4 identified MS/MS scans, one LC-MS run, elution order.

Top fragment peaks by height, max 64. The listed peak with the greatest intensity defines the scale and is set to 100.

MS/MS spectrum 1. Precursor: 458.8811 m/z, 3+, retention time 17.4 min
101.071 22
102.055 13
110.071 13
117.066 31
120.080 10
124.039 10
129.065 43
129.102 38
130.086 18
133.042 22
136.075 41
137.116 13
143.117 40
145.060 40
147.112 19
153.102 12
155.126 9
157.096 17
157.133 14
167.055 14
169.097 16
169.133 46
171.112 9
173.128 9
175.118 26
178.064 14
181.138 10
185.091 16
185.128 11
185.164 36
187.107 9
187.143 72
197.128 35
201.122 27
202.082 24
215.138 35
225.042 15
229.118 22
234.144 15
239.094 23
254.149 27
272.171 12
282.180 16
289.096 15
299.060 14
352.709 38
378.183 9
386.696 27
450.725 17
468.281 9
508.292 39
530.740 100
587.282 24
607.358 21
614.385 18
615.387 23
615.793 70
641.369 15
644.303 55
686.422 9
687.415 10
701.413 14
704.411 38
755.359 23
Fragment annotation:
175.12,y1
272.17,y2
386.70,y6++
450.73,y7++
530.74,y8++
587.28,y9++
615.79,y10++
644.30,y11++
145.06,b2
202.08,b3
755.36,y6-NH3
378.18,y6-NH3++
117.07,a2
101.07,immonium Q
133.04,immonium C(cam)
Proposed sequence: SGGLC(cam)QPC(cam)RSPR, 0.90
Molecular formula: C53H91N21O18S2 | Measured neutral mass: 1373.621 Da

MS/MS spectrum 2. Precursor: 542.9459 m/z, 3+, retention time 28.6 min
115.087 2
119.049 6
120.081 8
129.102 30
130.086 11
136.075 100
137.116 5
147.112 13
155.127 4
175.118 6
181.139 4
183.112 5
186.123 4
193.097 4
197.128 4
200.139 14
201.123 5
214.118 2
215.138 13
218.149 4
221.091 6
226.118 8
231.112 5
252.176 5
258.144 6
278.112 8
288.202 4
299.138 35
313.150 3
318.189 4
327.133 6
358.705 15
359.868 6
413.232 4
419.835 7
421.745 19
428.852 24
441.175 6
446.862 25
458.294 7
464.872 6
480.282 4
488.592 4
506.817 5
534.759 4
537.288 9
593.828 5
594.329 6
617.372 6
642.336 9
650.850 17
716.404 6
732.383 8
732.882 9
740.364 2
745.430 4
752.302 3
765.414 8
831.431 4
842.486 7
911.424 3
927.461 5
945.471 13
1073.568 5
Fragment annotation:
147.11,y1
716.40,y6
358.71,y6++
831.43,y7
945.47,y8
1073.57,y9
537.29,y9++
593.83,y10++
650.85,y11++
732.38,y12++
488.59,y12+++
327.13,b2
441.18,b3
911.42,b7
129.10,y1-H2O
130.09,y1-NH3
258.14,y2-H2O
927.46,y8-H2O
642.34,y11-NH3++
299.14,a2
278.11,internal YN
136.08,immonium Y
594.33,y10++ isotope
732.88,y12++ isotope
Proposed sequence: YYNLKNDGRQVEK, 0.99
Molecular formula: C71H111N21O23 | Measured neutral mass: 1625.816 Da

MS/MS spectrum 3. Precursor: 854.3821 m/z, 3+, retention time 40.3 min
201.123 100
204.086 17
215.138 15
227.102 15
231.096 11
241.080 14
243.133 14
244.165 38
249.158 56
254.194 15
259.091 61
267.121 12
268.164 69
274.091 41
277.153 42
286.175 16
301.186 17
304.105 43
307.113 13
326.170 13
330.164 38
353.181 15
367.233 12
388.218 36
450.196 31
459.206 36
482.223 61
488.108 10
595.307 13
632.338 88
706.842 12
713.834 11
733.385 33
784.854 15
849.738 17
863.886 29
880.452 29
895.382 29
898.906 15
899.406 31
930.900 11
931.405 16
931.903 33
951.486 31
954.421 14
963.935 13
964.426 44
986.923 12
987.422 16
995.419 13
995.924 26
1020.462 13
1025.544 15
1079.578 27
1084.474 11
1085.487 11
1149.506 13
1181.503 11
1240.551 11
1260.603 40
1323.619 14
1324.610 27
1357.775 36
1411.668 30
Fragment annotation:
244.17,y2
301.19,y3
388.22,y4
632.34,y6
733.39,y7
880.45,y8
951.49,y9
1079.58,y10
1411.67,y13
895.38,y16++
930.90,y17++
995.42,y18++
201.12,b2
330.16,b3
459.21,b4
898.91,y17-CH4SO++
899.41,y17-CH4SO++ isotope
931.41,y17++ isotope
931.90,y17++ 2nd isotope
995.92,y18++ isotope
Proposed sequence: TVEEIEAC(cam)M(ox)AGC(cam)DKAFTPFSGPK, 0.99
Molecular formula: C109H169N27O38S3 | Measured neutral mass: 2560.124 Da

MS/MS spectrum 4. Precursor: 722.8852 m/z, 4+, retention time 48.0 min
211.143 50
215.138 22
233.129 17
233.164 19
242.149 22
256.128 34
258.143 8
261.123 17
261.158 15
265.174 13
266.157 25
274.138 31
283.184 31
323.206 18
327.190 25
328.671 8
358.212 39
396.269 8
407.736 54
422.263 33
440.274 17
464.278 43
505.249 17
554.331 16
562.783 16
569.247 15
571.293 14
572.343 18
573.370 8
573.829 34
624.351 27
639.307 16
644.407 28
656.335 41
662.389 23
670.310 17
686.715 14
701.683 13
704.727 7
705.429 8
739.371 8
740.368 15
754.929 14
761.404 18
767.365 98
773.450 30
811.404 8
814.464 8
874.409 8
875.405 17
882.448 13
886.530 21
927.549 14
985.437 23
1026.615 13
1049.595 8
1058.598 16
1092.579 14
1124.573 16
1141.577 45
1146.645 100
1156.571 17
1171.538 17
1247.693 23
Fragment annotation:
573.37,y5
644.41,y6
773.45,y7
886.53,y8
1049.60,y9
1146.65,y10
573.83,y10++
1247.69,y11
624.35,y11++
274.14,b3
1171.54,b12
258.14,y2-NH3
256.13,b3-H2O
323.21,internal PPK
358.21,internal PLF
572.34,internal PLFLT
Proposed sequence: SVSMPPKGDSGQPLFLTPYIEAGKIQK, 0.90
Molecular formula: C131H210N32O39S | Measured neutral mass: 2887.512 Da

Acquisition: Taxonomy: Homo sapiens. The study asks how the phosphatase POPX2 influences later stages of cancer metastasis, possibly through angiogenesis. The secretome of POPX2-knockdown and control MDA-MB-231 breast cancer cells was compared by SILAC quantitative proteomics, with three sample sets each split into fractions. Recorded for this sample: strain: MDA-MB-231; material: conditioned medium (secretome); method: SILAC, Q Exactive. Digested with trypsin. Spectra were acquired by HCD fragmentation.